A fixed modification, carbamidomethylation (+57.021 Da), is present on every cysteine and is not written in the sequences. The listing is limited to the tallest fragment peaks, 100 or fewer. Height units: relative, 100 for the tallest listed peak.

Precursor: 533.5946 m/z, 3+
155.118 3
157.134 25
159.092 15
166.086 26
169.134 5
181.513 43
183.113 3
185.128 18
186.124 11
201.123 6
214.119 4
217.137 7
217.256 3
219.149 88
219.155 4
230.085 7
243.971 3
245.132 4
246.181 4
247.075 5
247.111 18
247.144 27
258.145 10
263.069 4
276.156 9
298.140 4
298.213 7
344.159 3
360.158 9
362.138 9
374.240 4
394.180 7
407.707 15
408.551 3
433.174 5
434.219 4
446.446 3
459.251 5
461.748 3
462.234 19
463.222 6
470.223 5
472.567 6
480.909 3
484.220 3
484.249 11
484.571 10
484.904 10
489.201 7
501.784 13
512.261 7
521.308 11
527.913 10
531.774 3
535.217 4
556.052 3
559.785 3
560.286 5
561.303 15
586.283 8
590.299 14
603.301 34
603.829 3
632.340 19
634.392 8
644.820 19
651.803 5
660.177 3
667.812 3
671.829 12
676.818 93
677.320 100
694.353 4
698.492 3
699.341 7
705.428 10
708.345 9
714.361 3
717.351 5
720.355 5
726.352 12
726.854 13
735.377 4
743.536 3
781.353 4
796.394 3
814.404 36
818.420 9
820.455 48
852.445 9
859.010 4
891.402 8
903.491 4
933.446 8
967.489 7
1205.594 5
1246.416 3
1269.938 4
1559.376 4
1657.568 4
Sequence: FVM(+15.99)SGKDWAVWEK
Estimated confidence: very strong
Close rivals: none close
PTMs: oxidation on M3 | Elemental formula: C75H107N17O20S | Share of listed intensity explained: 49% | Bond coverage: 10 of 12 | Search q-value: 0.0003 | Measured neutral mass: 1597.762 Da | Order not shown by the fragments: G5-K6, E12-K13
Matched peaks: 276.156 = y2, 462.234 = y3, 561.303 = y4, 632.340 = y5, 818.420 = y6, 933.446 = y7, 559.785 = y9 2+, 1205.594 = y10, 603.301 = y10 2+, 676.818 = y11 2+, 726.352 = y12 2+, 484.571 = y12 3+, 247.144 = b2, 394.180 = b3, 781.353 = b7, 484.220 = b8 2+, 258.145 = y2-H2O, 644.820 = y11-CH4SO 2+, 667.812 = y11-H2O 2+, 694.353 = y12-CH4SO 2+, 717.351 = y12-H2O 2+, 219.149 = a2, 512.261 = precursor-CH4SO 3+, 527.913 = precursor-NH3 3+, 159.092 = W immonium, 484.904 = y12 3+ isotope, 677.320 = y11 2+ isotope, 726.854 = y12 2+ isotope

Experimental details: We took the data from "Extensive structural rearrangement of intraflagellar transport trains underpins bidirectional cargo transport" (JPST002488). The biological material was derived from Chlamydomonas reinhardtii. The sample: strain: CC-4422 (dhc1b-3, mt+); genotype: dhc1b-3 temperature-sensitive dynein-2 heavy chain mutant; material: cilia; treatment: 34 °C for 10 hours, in situ DSSO cross-linking; medium: Tris-acetate-phosphate (TAP); extract: DSSO cross-linked peptides, size exclusion chromatography fraction; fraction: SEC B12. Digest: trypsin. Source instrument: Orbitrap Eclipse.